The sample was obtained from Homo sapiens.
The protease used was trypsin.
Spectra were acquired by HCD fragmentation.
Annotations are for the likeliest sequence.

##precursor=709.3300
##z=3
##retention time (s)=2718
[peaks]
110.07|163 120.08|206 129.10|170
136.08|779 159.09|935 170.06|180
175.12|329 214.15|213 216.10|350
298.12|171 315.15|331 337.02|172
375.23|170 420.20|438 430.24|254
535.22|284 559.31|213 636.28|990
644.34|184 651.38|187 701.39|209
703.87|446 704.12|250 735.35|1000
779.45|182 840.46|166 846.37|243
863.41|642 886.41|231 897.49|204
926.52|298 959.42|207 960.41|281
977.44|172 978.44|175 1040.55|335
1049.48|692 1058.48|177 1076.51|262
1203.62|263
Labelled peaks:
175.12 → y1 +R
420.20 → y3 +MN
535.22 → y4 +D
636.28 → y5 +T
735.35 → y6 +V
863.41 → y7 +Q
1049.48 → y8 +W
977.44 → b9
1076.51 → b10 +V
846.37 → y7-NH3
959.42 → b9-H2O
960.41 → b9-NH3
1058.48 → b10-H2O
214.15 → a2
216.10 → internal-SQ
315.15 → internal-WQ
136.08 → Y immonium
159.09 → W immonium
978.44 → b9 iso1
Proposed sequence: QIANSQDGYVWQVTDMNR isolated at M+1 (probable)
Modified residues: none
Molecular formula: C90H137N27O31S
Source protein: RNA-binding protein RO60 (RO60, P10155)
Residues: 15-32
Order not fixed by the main ion series: Q1-Y9, M16-N17